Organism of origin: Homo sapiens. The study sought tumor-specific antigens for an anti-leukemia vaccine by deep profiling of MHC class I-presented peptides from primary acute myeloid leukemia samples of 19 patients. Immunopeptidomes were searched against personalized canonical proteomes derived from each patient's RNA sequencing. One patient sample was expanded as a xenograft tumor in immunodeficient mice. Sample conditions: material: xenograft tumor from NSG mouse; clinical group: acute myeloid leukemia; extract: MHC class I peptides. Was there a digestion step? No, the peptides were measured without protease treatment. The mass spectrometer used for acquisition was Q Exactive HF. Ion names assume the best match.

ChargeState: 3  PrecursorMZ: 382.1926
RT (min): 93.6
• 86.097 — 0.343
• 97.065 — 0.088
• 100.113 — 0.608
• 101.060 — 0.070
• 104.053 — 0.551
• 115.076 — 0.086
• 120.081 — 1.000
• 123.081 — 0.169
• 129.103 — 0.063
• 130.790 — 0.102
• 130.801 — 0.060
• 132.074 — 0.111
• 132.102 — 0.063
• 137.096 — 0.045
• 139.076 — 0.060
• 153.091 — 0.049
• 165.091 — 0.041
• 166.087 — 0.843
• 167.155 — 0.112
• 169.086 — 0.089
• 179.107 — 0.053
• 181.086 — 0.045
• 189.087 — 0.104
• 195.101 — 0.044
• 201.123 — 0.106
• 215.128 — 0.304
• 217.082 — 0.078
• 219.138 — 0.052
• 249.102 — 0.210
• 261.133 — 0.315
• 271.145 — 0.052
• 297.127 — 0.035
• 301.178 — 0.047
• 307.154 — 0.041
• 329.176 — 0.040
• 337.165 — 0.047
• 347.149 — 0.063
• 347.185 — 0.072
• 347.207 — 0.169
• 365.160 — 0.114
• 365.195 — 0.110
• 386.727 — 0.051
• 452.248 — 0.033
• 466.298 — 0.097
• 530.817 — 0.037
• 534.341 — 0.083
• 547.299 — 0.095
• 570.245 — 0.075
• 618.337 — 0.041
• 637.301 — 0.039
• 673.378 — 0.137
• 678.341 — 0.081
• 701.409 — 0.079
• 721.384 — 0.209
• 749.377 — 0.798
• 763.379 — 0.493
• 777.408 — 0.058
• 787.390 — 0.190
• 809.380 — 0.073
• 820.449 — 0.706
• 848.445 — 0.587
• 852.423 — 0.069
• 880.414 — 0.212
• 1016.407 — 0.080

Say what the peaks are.
imm. F = 120.081, y1 = 166.087, b6 = 749.377, a7 = 820.449, b7 = 848.445, imm. M = 104.053, a6 = 721.384, b4 = 547.299, b5 = 678.341, y2 = 297.127

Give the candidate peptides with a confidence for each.
KRFDMAVMF, probability 99%

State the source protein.
RNA polymerase II-associated protein 3 (RPAP3, Q9H6T3), residues 622 to 630.

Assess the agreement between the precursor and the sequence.
The deviation from the calculated m/z of 382.1929 is -0.8 ppm.

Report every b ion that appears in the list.
b4, b5, b6 and b7.

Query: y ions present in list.
y1 and y2.